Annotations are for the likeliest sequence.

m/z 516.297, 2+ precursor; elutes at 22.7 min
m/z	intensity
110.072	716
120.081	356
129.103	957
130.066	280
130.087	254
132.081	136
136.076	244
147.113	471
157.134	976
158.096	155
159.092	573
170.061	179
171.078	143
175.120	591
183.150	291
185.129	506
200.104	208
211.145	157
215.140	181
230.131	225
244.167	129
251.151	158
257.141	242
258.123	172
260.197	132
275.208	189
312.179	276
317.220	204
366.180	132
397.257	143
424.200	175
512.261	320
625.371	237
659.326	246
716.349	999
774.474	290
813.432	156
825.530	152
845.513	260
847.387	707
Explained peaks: {"129.10": "y1-H2O", "159.09": "imm(W)", "147.11": "y1", "774.47": "y7", "845.51": "y8", "130.09": "y1-NH3", "230.13": "a2", "275.21": "y2", "258.12": "b2"}
Candidate peptides:
1) WAASIIDKK	0.99
Molecular formula: C48H78N12O13
Theoretical neutral mass: 1030.5811 Da
Cleavages seen: 4 of 8

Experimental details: Protease for the digest: trypsin. Fragmentation was done with HCD.